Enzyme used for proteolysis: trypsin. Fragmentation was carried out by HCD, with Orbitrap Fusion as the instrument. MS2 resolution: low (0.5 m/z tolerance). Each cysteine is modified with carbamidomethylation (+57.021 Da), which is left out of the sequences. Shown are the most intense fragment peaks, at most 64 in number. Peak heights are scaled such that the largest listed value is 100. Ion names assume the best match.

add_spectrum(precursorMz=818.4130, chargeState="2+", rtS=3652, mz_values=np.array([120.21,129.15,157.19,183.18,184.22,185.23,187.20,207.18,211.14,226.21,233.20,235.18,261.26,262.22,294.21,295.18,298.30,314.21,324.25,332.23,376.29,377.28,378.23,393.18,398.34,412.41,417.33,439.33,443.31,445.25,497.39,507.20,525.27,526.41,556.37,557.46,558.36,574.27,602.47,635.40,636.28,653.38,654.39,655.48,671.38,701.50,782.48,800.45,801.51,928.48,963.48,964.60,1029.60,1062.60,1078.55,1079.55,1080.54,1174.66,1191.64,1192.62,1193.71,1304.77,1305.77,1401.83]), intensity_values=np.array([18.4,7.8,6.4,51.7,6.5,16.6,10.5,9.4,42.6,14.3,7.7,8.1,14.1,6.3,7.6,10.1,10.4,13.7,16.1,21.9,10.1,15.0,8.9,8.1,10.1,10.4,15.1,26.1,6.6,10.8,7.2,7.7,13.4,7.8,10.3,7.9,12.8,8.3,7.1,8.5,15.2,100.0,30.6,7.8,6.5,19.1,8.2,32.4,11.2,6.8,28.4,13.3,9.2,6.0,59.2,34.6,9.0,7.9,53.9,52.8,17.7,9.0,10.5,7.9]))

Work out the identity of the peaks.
{"653.38": "y6", "1078.55": "y9", "1191.64": "y10", "1079.55": "y9+i", "800.45": "y7", "654.39": "y6+i", "963.48": "y8", "332.23": "b3", "701.50": "y12^2", "636.28": "y6-NH3", "417.33": "a4", "261.26": "y2", "314.21": "b3-H2O", "964.60": "y8+i", "558.36": "b5", "801.51": "y7+i", "445.25": "b4", "556.37": "y5", "398.34": "y3", "207.18": "a2", "1304.77": "y11", "635.40": "y6-H2O", "782.48": "y7-H2O", "235.18": "b2", "1401.83": "y12", "1174.66": "y10-NH3", "129.15": "y1-H2O", "1062.60": "b9-H2O"}

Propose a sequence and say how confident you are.
FSPIIDYFPGTHNK
ID confidence: firm, 99%
Competing matches: n/a

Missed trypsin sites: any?
No, none.